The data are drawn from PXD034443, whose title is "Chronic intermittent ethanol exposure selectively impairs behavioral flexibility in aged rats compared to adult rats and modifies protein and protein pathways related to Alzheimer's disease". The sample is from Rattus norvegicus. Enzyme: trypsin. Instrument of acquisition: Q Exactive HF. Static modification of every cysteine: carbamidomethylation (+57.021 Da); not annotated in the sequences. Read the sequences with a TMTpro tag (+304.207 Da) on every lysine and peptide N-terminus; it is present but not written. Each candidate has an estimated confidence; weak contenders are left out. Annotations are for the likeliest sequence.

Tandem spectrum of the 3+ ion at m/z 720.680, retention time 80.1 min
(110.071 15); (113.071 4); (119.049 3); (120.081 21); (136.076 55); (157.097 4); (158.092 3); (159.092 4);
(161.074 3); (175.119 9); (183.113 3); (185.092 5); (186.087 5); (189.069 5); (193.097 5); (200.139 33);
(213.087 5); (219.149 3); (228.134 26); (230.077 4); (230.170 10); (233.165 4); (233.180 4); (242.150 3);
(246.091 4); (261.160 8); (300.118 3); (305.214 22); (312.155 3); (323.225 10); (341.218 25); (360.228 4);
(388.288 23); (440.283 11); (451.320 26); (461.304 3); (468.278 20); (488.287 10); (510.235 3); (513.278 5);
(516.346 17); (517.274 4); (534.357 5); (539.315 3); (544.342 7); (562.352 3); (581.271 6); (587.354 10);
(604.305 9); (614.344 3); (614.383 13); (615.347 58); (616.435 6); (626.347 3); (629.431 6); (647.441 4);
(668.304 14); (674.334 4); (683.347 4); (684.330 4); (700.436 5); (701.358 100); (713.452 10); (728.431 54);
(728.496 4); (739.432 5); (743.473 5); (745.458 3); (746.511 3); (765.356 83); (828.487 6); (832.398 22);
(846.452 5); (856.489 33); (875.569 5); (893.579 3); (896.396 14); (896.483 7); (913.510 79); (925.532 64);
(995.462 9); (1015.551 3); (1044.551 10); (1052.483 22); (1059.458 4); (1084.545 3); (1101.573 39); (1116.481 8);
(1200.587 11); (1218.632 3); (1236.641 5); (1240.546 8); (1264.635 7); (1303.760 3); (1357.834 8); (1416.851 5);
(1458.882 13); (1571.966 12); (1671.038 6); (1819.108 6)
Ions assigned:
701.358  y7-CH4SO
765.356  y7
913.510  b5
615.347  b2
136.076  imm. Y
728.431  b3
1101.573  b7
856.489  b4
305.214  intact tag
832.398  y8-CH4SO
1052.483  y10-CH4SO
120.081  imm. F
468.278  b1
668.304  y6
896.396  y8
440.283  a1
587.354  a2
1044.551  b6
604.305  y6-CH4SO
995.462  y9-CH4SO
175.119  y1
1240.546  y12-CH4SO
261.160  int FL
1116.481  y10
896.483  b5-NH3
1264.635  b8
581.271  y5
185.092  int PS
186.087  int QG
700.436  a3
189.069  int GM
1236.641  a8
157.097  int PS-CO
517.274  y5-CH4SO
246.091  int GMG
233.165  int FL-CO
1059.458  y9
242.150  int LQ
161.074  int GM-CO
158.092  y1-NH3
510.235  y4
1084.545  b7-NH3
Sequence: YFLQGMGYMPSASM(+15.99)TR
Est. probability: 0.99
Mods: oxidation on M14
Molecular formula: C89[13C]7H147N21[15N]2O27S3
Monoisotopic mass: 2159.0174 Da
Cleavages seen: 13 of 15
Observed mass: 2159.018 Da